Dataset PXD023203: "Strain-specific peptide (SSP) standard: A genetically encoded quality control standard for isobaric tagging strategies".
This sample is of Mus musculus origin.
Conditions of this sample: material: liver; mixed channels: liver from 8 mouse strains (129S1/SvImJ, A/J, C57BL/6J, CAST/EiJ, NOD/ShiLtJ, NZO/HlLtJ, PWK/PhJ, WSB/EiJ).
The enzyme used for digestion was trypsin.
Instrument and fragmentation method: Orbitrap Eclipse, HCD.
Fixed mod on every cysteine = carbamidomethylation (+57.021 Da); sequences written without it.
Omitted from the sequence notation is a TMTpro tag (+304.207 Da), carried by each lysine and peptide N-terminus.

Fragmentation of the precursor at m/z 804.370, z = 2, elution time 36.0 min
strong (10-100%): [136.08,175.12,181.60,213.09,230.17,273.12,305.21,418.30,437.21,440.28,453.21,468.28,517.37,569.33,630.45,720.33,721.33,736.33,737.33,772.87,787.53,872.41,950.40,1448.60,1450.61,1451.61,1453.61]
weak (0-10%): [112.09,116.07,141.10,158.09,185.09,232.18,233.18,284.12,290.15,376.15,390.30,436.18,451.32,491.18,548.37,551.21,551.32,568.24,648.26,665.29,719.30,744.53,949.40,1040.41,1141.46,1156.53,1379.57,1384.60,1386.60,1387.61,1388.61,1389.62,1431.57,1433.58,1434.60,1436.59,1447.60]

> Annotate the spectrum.
* 175.12 = y1 +R
* 290.15 = y2 +D
* 453.21 = y3 +Y
* 568.24 = y4 +D
* 665.29 = y5 +P
* 736.33 = y6 +A
* 468.28 = b1 +Y
* 569.33 = b2 +T
* 872.41 = b5 +MGD
* 158.09 = y1-17
* 273.12 = y2-17
* 436.18 = y3-17
* 551.21 = y4-17
* 648.26 = y5-17
* 719.30 = y6-17
* 551.32 = b2-18
* 440.28 = a1
* 185.09 = PD-28 internal
* 213.09 = PD internal
* 284.12 = DAP internal
* 376.15 = PDY internal
* 491.18 = PDYD internal
* 112.09 = imm R-17
* 136.08 = imm Y
* 305.21 = tag ion

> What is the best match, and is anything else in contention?
YTMGDAPDYDR
Assignment confidence: very high

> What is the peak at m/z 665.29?
m/z 665.29 is assigned as y5, that is, the last 5 residues (PDYDR), charge 1+.

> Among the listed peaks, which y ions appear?
y1, y2, y3, y4, y5 and y6.